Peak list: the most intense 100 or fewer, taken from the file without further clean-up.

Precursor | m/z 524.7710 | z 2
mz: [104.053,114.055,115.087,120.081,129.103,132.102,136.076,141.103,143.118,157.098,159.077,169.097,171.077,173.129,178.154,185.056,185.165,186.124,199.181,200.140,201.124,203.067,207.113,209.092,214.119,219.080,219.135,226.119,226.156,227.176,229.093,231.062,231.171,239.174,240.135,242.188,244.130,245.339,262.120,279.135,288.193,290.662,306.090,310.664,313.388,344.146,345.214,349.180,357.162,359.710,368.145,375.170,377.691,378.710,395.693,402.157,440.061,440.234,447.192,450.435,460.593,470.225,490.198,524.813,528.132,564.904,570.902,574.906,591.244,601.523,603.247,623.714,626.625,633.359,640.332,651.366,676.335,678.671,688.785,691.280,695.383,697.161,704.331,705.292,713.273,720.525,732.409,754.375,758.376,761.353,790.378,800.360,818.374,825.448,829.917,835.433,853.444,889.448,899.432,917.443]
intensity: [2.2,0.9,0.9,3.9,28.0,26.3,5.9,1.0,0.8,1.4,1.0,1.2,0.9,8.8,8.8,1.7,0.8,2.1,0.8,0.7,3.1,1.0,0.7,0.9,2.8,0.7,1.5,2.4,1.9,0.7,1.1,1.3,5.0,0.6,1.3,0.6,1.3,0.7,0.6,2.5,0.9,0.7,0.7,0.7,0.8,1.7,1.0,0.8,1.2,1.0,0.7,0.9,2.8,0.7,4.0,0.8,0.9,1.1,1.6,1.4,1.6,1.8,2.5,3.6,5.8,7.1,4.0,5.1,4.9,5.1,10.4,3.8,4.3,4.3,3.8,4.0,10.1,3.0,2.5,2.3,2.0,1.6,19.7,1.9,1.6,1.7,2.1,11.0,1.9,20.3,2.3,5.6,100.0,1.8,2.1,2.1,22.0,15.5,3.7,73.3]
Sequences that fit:
1. KEEM(ox)GIGGVL, 0.99
Explained intensity: 68%; Bond coverage: 5 of 9; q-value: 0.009
Peak assignments:
* 132.102 = y1
* 231.171 = y2
* 288.193 = y3
* 345.214 = y4
* 591.244 = b5
* 704.331 = b6
* 761.353 = b7
* 818.374 = b8
* 917.443 = b9
* 240.135 = b2-18
* 470.225 = b4-64
* 640.332 = b6-64
* 754.375 = b8-64
* 800.360 = b8-18
* 853.444 = b9-64
* 899.432 = b9-18
* 676.335 = a6
* 790.378 = a8
* 889.448 = a9
* 129.103 = int. GV-28
* 157.098 = int. GV
* 214.119 = int. GGV
* 375.170 = int. M(ox)GIG
* 447.192 = int. EM(ox)GI
* 104.053 = immonium M

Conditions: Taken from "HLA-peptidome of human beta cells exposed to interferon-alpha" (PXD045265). Organism(s): Homo sapiens. Recorded for this sample: strain: ECN90 beta-cell line; material: pancreatic beta cells; treatment: interferon-alpha; fraction: even HPLC fractions pool. Data were acquired on peptides that had not been treated with a protease. MS/MS acquired on Q Exactive HF.